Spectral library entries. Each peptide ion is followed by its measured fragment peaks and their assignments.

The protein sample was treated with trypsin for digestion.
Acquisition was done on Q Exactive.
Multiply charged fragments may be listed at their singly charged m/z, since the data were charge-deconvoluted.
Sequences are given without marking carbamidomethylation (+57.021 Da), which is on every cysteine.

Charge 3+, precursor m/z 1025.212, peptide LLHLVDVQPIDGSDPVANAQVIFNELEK
[101.072:183] immonium Q
[110.072:475] immonium H
[120.081:277] immonium F
[129.102:298] y1-H2O
[147.112:353] y1
[169.133:660] int(PV-CO)
[183.148:646] int(PI-CO)
[186.087:188] int(AN)
[197.128:477] int(PV)
[211.145:161] int(PI)
[215.104:145] int(VD)
[228.135:169] int(VQ)
[244.093:141] int(NE)
[251.152:335] int(LH)
[257.126:153] int(ANA)
[258.146:236] y2-H2O
[268.166:204] int(PVA)
[311.172:126]
[326.171:367] int(PID)
[364.234:960] b3
[382.208:140] int(PVAN)
[383.197:189]
[389.241:188] y3
[477.320:338] b4
[504.243:134] int(IFNE)
[567.244:208]
[576.386:314] b5
[585.252:619] int(PIDGSD)
[632.325:448] y5
[691.413:359] b6
[779.392:851] y6
[790.478:790] b7
[892.476:1000] y7
[918.545:562] b8
[919.536:467]
[991.542:377] y8
[1119.590:254] y9
[1304.677:264] y11
[1375.703:205] y12
[1571.835:183] y14
Match probability: 99%